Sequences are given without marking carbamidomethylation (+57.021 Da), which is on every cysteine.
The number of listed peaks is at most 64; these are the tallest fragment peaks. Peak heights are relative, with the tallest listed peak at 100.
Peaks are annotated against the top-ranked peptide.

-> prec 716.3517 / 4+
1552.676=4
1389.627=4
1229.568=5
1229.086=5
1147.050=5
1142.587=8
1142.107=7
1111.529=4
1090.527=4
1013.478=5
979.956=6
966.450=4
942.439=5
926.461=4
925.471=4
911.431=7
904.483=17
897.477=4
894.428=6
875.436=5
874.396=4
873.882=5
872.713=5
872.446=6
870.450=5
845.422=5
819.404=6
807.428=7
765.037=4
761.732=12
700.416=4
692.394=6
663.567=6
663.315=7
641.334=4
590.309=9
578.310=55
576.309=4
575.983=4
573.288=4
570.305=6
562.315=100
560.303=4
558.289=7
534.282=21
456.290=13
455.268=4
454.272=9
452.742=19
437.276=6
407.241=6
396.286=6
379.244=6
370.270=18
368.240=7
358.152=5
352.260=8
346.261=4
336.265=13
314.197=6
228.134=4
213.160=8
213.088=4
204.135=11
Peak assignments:
| m/z | ion |
|---|---|
| 204.135 | y2 |
| 692.394 | y6 |
| 807.428 | y7 |
| 904.483 | y8 |
| 452.742 | y8^2 |
| 925.471 | y16^2 |
| 1111.529 | y20^2 |
| 1147.050 | y21^2 |
| 765.037 | y21^3 |
| 819.404 | y22^3 |
| 663.315 | y24^4 |
| 213.160 | b2 |
| 407.241 | b4 |
| 570.305 | b5 |
| 641.334 | b6 |
| 942.439 | b9 |
| 1013.478 | b10 |
| 1229.568 | b12 |
| 911.431 | b17^2 |
| 979.956 | b18^2 |
| 379.244 | a4 |
| 358.152 | GHY internal |
| 663.567 | y24^4 iso1 |
Best match: VIGHYAGEDATDAFRAFHPDLEFVGK (fairly high, 90%)
Modified residues: none | Molecular formula: C131H188N34O39 | Intensity explained: 28% | Protein match: Acyl-CoA 6-desaturase (FADS2, O95864) | Position in protein: 59-84 | Species: Homo sapiens | Order not shown by the fragments: V1-I2, G3-H4, G7-D9, T11-D12, A13-F17, L21-V24, G25-K26

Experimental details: The sample material stems from Homo sapiens. Enzyme: trypsin. Fragmentation method: HCD.